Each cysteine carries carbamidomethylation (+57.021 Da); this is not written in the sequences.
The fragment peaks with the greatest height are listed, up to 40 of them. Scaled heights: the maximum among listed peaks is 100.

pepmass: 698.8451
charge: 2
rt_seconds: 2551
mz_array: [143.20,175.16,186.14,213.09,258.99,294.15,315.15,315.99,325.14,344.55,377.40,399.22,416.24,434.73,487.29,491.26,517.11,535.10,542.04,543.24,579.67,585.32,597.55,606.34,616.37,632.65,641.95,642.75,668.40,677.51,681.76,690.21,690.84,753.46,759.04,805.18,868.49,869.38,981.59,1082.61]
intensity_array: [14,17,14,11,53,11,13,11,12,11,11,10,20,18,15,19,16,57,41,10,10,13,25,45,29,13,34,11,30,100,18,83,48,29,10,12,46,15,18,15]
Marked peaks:
175.16: y1 +R
487.29: y4 +QAL
616.37: y5 +E
753.46: y6 +H
377.40: y6²⁺
868.49: y7 +D
434.73: y7²⁺
981.59: y8 +I
491.26: y8²⁺
1082.61: y9 +T
542.04: y9²⁺
606.34: y10²⁺ +E
641.95: y11²⁺ +A
186.14: b2 +(+43.01)-AA
315.15: b3 +E
416.24: b4 +T
399.22: b4-NH3
690.21: precursor-H2O²⁺
869.38: y7 13C
Leading candidate: (+43.01)-AAETIDHEQALR
Probability correct: 80%
Also possible: none
Measured neutral mass: 1395.676 Da

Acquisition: The sample originates from Methylorubrum extorquens PA1. The sample: strain: PA1; material: bacterial cells. The protease used was trypsin. The instrument in this experiment was Orbitrap Fusion; ions were fragmented by HCD. The fragment scans are low resolution (about ±0.5 m/z).